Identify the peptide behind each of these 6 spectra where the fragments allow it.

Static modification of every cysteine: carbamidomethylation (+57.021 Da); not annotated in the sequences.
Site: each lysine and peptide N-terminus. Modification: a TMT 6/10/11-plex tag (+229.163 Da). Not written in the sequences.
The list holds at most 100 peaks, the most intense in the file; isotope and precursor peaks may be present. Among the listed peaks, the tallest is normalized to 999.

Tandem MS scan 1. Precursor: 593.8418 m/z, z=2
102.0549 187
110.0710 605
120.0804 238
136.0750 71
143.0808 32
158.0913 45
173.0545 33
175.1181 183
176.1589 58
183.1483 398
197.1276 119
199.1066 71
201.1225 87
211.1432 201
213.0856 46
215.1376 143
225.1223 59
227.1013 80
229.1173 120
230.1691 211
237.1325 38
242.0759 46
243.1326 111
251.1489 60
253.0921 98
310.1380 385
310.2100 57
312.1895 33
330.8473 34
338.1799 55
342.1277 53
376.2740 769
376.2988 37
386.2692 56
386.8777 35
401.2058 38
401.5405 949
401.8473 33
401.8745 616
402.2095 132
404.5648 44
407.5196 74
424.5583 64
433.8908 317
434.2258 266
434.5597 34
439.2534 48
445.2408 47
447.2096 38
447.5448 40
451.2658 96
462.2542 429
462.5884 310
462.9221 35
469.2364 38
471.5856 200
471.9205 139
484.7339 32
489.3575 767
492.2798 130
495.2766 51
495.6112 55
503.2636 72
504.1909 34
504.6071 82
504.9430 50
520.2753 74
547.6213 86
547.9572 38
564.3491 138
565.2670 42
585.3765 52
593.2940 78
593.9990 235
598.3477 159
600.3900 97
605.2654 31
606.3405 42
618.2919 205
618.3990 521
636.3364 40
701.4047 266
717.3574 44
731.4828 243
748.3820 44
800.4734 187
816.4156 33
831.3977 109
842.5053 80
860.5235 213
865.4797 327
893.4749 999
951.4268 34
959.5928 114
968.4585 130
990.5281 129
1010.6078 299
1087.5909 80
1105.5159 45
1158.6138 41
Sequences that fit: no reliable match

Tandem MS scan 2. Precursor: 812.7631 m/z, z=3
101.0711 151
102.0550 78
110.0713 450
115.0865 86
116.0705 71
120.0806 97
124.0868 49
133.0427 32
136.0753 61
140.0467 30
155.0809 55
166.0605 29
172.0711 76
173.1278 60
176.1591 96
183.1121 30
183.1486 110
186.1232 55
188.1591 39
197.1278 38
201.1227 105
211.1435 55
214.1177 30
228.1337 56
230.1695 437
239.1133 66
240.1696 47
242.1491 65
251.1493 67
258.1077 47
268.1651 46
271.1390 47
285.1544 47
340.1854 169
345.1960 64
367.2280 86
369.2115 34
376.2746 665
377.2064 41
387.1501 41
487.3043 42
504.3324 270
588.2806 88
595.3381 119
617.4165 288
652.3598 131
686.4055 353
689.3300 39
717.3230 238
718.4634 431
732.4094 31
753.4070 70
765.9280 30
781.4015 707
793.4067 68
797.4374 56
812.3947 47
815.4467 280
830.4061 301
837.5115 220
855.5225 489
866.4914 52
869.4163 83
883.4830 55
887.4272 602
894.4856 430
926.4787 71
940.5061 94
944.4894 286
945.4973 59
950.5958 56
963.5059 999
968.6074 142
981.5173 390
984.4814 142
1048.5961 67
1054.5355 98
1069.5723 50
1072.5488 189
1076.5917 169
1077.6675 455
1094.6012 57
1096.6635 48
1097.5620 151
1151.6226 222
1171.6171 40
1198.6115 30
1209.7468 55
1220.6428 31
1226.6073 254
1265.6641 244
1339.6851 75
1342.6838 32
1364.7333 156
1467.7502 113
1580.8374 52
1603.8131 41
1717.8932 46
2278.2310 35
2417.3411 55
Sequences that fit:
  HDLGELSLGNVQEEFYK - 0.99
Chemical formula: C104[13C]8H172N24[15N]2O34
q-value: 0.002
Peak labels: 963.5059 -> b7-H2O | 781.4015 -> b5 | 376.2746 -> y1 | 110.0713 -> H immonium | 230.1695 -> intact tag | 894.4856 -> b6 | 981.5173 -> b7 | 686.4055 -> y3 | 944.4894 -> y5 | 815.4467 -> y4 | 1265.6641 -> b10 | 1151.6226 -> b9 | 1072.5488 -> y6 | 1076.5917 -> b8-H2O | 1364.7333 -> b11 | 101.0711 -> Q immonium | 652.3598 -> b4 | 595.3381 -> b3 | 201.1227 -> internal LS | 1054.5355 -> y6-H2O | 120.0806 -> F immonium | 367.2280 -> b1 | 102.0550 -> E immonium | 172.0711 -> internal GN | 926.4787 -> y5-H2O | 753.4070 -> a5 | 136.0753 -> Y immonium | 173.1278 -> internal LS-CO | 945.4973 -> y5+i | 1094.6012 -> b8 | 797.4374 -> y4-H2O | 228.1337 -> internal VQ | 186.1232 -> internal NV-CO | 866.4914 -> a6 | 258.1077 -> internal QE | 285.1544 -> internal LGN | 271.1390 -> internal GNV | 387.1501 -> internal QEE | 1603.8131 -> b13-H2O | 1171.6171 -> y7 | 1342.6838 -> y9 | 183.1121 -> internal LS-H2O | 214.1177 -> internal NV

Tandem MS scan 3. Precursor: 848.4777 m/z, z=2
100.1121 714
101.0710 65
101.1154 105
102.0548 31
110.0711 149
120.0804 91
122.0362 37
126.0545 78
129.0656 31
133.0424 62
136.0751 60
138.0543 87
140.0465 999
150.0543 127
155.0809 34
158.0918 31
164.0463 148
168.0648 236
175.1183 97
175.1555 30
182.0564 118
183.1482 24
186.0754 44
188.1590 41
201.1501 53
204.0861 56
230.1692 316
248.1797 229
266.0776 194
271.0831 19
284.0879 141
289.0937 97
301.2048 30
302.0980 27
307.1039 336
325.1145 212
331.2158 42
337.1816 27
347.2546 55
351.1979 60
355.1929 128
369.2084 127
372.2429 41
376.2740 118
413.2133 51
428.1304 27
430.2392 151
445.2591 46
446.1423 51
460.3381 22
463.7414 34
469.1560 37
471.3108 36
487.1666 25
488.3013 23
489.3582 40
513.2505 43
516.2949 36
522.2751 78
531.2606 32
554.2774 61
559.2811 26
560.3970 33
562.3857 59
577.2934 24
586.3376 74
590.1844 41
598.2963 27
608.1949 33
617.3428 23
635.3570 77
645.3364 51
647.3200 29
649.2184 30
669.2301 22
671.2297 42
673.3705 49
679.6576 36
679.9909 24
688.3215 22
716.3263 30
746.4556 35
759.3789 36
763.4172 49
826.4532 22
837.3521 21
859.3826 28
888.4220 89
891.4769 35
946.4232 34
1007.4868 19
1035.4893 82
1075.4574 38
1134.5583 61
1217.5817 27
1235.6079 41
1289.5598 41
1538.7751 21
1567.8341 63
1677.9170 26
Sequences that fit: unassigned

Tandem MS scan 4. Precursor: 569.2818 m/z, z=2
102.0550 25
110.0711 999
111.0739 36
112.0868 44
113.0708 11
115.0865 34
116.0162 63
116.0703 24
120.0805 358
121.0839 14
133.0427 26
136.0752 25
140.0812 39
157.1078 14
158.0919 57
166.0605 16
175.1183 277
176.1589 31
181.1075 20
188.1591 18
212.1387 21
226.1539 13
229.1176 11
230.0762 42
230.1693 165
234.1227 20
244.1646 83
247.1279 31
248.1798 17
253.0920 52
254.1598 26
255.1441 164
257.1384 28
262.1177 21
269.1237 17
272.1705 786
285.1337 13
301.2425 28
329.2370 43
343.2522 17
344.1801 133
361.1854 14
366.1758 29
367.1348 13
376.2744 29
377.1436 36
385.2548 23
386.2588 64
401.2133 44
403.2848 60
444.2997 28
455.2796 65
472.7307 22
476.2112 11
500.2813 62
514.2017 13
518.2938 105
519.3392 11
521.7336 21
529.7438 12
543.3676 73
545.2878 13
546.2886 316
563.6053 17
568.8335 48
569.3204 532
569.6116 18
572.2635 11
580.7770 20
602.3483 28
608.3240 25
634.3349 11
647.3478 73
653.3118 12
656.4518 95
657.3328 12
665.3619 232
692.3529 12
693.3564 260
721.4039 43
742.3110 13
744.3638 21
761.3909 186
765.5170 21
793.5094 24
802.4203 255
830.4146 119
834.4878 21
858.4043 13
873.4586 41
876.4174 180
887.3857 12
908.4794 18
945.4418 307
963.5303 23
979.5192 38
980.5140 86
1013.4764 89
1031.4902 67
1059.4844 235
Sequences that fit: no reliable match

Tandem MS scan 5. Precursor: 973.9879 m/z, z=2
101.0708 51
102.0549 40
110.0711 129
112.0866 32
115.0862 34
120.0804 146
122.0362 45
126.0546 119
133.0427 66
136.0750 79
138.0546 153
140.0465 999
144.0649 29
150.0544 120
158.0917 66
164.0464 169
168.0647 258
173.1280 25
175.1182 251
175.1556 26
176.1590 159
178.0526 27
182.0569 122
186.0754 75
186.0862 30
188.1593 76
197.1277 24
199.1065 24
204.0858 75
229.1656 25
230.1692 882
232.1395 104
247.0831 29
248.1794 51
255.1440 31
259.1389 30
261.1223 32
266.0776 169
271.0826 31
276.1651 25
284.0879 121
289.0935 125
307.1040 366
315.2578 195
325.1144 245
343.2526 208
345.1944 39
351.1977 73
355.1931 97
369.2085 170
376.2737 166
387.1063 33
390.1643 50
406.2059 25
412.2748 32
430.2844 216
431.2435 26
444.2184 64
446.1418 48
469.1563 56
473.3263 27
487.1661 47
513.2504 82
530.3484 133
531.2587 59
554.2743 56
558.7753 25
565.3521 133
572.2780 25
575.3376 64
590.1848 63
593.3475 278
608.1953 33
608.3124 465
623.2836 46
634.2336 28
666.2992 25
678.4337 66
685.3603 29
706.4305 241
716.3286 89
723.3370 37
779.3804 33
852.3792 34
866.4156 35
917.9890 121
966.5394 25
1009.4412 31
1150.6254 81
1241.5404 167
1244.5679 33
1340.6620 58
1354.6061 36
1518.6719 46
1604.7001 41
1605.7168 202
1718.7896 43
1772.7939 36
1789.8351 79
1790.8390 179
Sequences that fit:
  ISYLPYEEDGQFTR - 0.99
Chemical formula: C86[13C]4H132N19[15N]O28
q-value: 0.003
Peak labels: 230.1692 -> intact tag | 608.3124 -> y5 | 593.3475 -> b3 | 175.1182 -> y1 | 706.4305 -> b4 | 430.2844 -> b2 | 343.2526 -> b1 | 315.2578 -> a1 | 1241.5404 -> y10 | 120.0804 -> F immonium | 565.3521 -> a3 | 136.0750 -> Y immonium | 158.0917 -> y1-NH3 | 678.4337 -> a4 | 575.3376 -> b3-H2O | 101.0708 -> Q immonium | 390.1643 -> internal PYE | 102.0549 -> E immonium | 723.3370 -> y6 | 852.3792 -> y7 | 412.2748 -> b2-H2O | 112.0866 -> R-NH3 immonium | 259.1389 -> y2-NH3 | 634.2336 -> internal PYEED | 406.2059 -> y3-NH3 | 276.1651 -> y2 | 966.5394 -> b6

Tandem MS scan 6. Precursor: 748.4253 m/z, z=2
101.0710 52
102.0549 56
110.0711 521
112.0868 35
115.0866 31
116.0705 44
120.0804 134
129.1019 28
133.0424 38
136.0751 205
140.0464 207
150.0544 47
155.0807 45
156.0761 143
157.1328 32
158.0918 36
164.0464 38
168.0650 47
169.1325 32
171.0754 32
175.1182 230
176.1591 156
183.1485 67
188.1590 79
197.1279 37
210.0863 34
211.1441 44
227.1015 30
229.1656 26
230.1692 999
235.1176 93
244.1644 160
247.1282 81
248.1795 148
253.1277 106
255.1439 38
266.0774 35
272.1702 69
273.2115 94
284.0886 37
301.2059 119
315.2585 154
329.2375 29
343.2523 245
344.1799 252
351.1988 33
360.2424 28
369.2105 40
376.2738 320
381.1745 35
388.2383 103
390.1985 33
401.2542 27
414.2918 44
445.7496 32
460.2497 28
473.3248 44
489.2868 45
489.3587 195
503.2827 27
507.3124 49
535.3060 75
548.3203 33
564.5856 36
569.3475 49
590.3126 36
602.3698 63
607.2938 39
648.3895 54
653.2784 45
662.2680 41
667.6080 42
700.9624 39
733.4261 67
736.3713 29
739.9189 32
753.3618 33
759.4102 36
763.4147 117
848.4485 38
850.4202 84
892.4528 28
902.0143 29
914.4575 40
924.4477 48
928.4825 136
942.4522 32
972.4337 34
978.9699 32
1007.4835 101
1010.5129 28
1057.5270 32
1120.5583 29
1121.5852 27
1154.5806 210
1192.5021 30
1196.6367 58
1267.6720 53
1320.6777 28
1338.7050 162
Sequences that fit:
  ASFIDEDLK - 0.90
Chemical formula: C62[13C]8H112N12[15N]2O21
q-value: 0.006
Peak labels: 230.1692 -> intact tag | 376.2738 -> y1 | 489.3587 -> y2 | 120.0804 -> F immonium | 301.2059 -> b1 | 763.4147 -> b5 | 388.2383 -> b2 | 1007.4835 -> b7 | 273.2115 -> a1 | 535.3060 -> b3 | 733.4261 -> y4 | 102.0549 -> E immonium | 648.3895 -> b4 | 507.3124 -> a3 | 848.4485 -> y5 | 1120.5583 -> b8 | 360.2424 -> a2 | 892.4528 -> b6

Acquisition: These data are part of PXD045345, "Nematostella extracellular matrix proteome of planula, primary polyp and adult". Taxon: Nematostella vectensis. Protein cleavage by trypsin. Analysis was carried out on Q Exactive.